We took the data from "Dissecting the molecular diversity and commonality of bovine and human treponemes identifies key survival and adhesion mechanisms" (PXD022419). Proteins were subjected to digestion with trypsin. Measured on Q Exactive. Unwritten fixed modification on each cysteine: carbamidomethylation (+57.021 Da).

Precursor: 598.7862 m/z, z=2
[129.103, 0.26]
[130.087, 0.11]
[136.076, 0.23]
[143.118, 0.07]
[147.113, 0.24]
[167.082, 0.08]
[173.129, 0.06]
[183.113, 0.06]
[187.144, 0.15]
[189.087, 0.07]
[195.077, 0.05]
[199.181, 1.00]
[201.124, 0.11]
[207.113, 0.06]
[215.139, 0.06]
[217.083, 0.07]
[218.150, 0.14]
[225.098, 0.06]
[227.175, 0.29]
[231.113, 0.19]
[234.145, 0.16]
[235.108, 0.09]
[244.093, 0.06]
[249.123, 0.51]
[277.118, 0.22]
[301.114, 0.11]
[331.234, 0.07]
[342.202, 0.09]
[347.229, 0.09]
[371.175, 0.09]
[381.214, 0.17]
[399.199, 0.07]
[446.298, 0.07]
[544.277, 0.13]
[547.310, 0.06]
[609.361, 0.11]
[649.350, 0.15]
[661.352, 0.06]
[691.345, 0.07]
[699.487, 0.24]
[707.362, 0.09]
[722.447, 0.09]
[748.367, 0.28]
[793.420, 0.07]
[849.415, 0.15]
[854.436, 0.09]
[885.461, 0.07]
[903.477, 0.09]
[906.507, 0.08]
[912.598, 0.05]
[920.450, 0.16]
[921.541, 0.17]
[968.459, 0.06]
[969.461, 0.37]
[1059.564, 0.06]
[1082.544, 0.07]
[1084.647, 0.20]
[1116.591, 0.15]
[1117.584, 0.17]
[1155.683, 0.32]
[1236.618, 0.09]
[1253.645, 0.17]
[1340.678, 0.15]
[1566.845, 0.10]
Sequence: EFATGFYFSK
Est. probability: 99%
Also possible: none close
Formula: C59H77N11O16; Error: +2.4 ppm; Explained intensity: 29%; Order taken from the database: E1-F2
Fragment assignments:
[129.103, 0.26] = y1-H2O
[130.087, 0.11] = y1-NH3
[136.076, 0.23] = imm. Y
[143.118, 0.07] = none
[147.113, 0.24] = y1
[167.082, 0.08] = none
[173.129, 0.06] = none
[183.113, 0.06] = none
[187.144, 0.15] = none
[189.087, 0.07] = none
[195.077, 0.05] = none
[199.181, 1.00] = none
[201.124, 0.11] = none
[207.113, 0.06] = none
[215.139, 0.06] = none
[217.083, 0.07] = none
[218.150, 0.14] = none
[225.098, 0.06] = none
[227.175, 0.29] = none
[231.113, 0.19] = none
[234.145, 0.16] = y2
[235.108, 0.09] = none
[244.093, 0.06] = none
[249.123, 0.51] = a2
[277.118, 0.22] = b2
[301.114, 0.11] = none
[331.234, 0.07] = none
[342.202, 0.09] = none
[347.229, 0.09] = none
[371.175, 0.09] = none
[381.214, 0.17] = y3
[399.199, 0.07] = none
[446.298, 0.07] = none
[544.277, 0.13] = y4
[547.310, 0.06] = none
[609.361, 0.11] = none
[649.350, 0.15] = none
[661.352, 0.06] = none
[691.345, 0.07] = y5
[699.487, 0.24] = none
[707.362, 0.09] = none
[722.447, 0.09] = none
[748.367, 0.28] = y6
[793.420, 0.07] = none
[849.415, 0.15] = y7
[854.436, 0.09] = none
[885.461, 0.07] = none
[903.477, 0.09] = none
[906.507, 0.08] = none
[912.598, 0.05] = none
[920.450, 0.16] = y8
[921.541, 0.17] = none
[968.459, 0.06] = none
[969.461, 0.37] = none
[1059.564, 0.06] = none
[1082.544, 0.07] = none
[1084.647, 0.20] = none
[1116.591, 0.15] = none
[1117.584, 0.17] = none
[1155.683, 0.32] = none
[1236.618, 0.09] = none
[1253.645, 0.17] = none
[1340.678, 0.15] = none
[1566.845, 0.10] = none
Likely interfering peptide: FEAQIYVLSK [z=2] - y3 347.229, y4 446.298, y5 609.361, y6 722.447, y8 921.541